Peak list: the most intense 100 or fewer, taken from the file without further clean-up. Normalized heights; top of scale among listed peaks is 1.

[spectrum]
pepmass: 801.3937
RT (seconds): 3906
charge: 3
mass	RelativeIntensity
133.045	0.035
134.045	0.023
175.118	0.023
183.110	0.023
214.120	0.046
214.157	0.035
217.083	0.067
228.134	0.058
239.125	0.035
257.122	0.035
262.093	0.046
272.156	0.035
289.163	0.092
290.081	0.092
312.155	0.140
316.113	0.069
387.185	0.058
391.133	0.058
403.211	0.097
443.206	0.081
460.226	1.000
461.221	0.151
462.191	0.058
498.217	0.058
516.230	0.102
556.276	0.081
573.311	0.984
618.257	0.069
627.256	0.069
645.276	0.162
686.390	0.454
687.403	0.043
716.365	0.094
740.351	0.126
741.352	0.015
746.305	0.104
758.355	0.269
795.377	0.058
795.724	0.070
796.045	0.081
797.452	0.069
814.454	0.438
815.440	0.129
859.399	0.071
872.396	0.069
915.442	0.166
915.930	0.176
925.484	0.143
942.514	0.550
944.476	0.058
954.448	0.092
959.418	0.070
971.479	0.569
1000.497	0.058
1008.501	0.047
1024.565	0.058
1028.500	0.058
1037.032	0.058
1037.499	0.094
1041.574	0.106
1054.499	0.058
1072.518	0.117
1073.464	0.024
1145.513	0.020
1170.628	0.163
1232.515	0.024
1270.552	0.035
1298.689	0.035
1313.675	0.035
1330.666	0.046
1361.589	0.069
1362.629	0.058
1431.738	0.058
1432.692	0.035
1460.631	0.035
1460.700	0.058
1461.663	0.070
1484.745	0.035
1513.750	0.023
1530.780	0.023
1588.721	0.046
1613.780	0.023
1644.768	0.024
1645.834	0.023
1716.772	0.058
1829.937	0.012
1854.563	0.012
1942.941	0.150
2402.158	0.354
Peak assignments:
m/z 175.118: y(1)
m/z 289.163: y(2)
m/z 403.211: y(3)
m/z 460.226: y(4)
m/z 573.311: y(5)
m/z 686.390: y(6)
m/z 814.454: y(7)
m/z 942.514: y(8)
m/z 1041.574: y(9)
m/z 1170.628: y(10)
m/z 1330.666: y(11)
m/z 716.365: y(12)²⁺
m/z 1530.780: y(13)
m/z 1008.501: y(17)²⁺
m/z 217.083: b(2)
m/z 387.185: b(4)
m/z 516.230: b(5)
m/z 645.276: b(6)
m/z 758.355: b(7)
m/z 872.396: b(8)
m/z 971.479: b(9)
m/z 1072.518: b(10)
m/z 1361.589: b(12)
m/z 1460.631: b(13)
m/z 1588.721: b(14)
m/z 1716.772: b(15)
m/z 1942.941: b(17)
m/z 443.206: y(4)-NH3
m/z 556.276: y(5)-NH3
m/z 925.484: y(8)-NH3
m/z 1024.565: y(9)-NH3
m/z 1513.750: y(13)-NH3
m/z 1028.500: y(18)-NH3²⁺
m/z 312.155: b(3)-H2O
m/z 498.217: b(5)-H2O
m/z 627.256: b(6)-H2O
m/z 740.351: b(7)-H2O
m/z 954.448: b(9)-NH3
m/z 1054.499: b(10)-H2O
m/z 795.377: parent-H2O³⁺
m/z 795.724: parent-NH3³⁺
m/z 2402.158: parent
m/z 214.120: int(NV)
m/z 228.134: int(IN)
m/z 290.081: int(C[+57.0215]E)
m/z 316.113: int(GQ[+0.9840]E)
m/z 741.352: b(7)-H2O 13C
Possible sequences:
#1 DTLGQ[+0.9840]EINVTC[+57.0215]EVQQLLGNNR [99%]
PTMs: deamidation on Q5 and carbamidomethylation on C11; Calculated monoisotopic mass: 2401.1544 Da; Mass error: +2.0 ppm; Backbone bonds with an ion: 18 of 20; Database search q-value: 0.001; Protein's organism: Arabidopsis thaliana; Order not fixed by the main ion series: D1-T2, L3-G4

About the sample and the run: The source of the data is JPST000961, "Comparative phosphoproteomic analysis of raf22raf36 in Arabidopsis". Sample origin: Arabidopsis thaliana. Digested with trypsin. Note that the instrument was TripleTOF 5600.